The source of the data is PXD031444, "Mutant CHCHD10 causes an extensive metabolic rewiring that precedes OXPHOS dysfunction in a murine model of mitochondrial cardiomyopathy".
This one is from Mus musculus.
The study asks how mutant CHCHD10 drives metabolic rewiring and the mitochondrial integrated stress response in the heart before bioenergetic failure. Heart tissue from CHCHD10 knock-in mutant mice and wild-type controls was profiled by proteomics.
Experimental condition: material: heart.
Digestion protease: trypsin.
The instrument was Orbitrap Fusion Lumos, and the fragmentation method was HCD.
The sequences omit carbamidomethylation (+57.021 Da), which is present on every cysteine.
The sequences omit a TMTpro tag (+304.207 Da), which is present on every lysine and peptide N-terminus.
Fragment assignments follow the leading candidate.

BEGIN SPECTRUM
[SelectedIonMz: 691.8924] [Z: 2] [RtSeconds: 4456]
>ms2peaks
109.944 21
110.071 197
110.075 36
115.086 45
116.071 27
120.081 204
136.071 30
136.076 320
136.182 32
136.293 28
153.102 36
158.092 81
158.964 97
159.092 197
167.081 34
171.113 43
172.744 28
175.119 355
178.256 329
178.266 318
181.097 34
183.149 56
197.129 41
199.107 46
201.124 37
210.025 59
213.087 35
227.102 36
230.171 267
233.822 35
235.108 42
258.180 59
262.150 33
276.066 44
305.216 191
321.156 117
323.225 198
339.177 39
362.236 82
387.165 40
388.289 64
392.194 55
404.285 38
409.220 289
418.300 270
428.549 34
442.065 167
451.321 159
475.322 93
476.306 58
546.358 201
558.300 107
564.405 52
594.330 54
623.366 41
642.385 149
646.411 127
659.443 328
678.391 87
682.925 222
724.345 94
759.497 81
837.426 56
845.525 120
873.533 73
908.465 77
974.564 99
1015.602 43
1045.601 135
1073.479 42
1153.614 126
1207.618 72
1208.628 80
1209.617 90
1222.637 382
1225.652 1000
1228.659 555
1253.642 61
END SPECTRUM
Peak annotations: 136.076 (imm(Y)) | 158.092 (y1-NH3) | 159.092 (imm(W)) | 175.119 (y1) | 305.216 (whole tag) | 321.156 (y2-NH3) | 362.236 (b1) | 387.165 (internal-WEA) | 392.194 (y3-NH3) | 409.220 (y3) | 475.322 (b2) | 546.358 (b3) | 659.443 (b4) | 724.345 (y5) | 837.426 (y6) | 845.525 (b5) | 908.465 (y7) | 974.564 (b6) | 1045.601 (b7)
Possible identities:
1. GLAIWEAYR | confident
Mods: only the fixed ones; Formula: C59[13C]7H100N14[15N]2O16; Error: +1.7 ppm; Explained intensity: 30%; Cleavages seen: 8 of 8; Protein match: Spliceosome associated factor 3, U4/U6 recycling protein (Sart3, Q9JLI8); Organism: Mus musculus; Observed mass: 1381.770 Da